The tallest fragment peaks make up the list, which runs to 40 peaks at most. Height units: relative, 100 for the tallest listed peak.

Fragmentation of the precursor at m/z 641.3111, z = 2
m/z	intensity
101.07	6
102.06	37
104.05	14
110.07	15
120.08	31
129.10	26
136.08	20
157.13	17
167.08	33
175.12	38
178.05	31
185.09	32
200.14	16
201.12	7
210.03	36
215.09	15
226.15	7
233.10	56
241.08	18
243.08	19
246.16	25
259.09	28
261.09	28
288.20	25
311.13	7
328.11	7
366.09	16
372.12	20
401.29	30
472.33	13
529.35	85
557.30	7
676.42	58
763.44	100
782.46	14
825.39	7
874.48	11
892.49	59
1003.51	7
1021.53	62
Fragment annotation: 102.06 -> a1; 104.05 -> immonium M; 120.08 -> immonium F; 175.12 -> y1; 233.10 -> a2; 241.08 -> internal EE-H2O; 243.08 -> b2-H2O; 259.09 -> internal EE; 261.09 -> b2; 288.20 -> y2; 372.12 -> b3-H2O; 401.29 -> y3; 472.33 -> y4; 529.35 -> y5; 676.42 -> y6; 763.44 -> y7; 874.48 -> y8-H2O; 892.49 -> y8; 1021.53 -> y9
Best hit: EMEESFGALLR
Assignment confidence: 99%
Molecular formula: C55H88N14O19S
Mass error: +0.4 ppm
Matched intensity: 68%
Backbone bonds with an ion: 9 of 10
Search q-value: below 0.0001
Protein match: Type IV pilus inner membrane component PilO (pilO, G3XD51)
Order not shown by the fragments: E1-M2

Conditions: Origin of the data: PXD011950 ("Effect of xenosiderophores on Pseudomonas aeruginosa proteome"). Biological source: Pseudomonas aeruginosa PAO1. The study asks how Pseudomonas aeruginosa changes its proteome when it senses siderophores made by other microbes (xenosiderophores). PAO1 was grown under iron starvation with or without different xenosiderophores, and cell lysates were analysed by shotgun proteomics in biological triplicates. Sample conditions: strain: PAO1; material: cell lysate; medium: iron-starvation medium. Proteolytic enzyme: trypsin. Spectra were acquired on Q Exactive.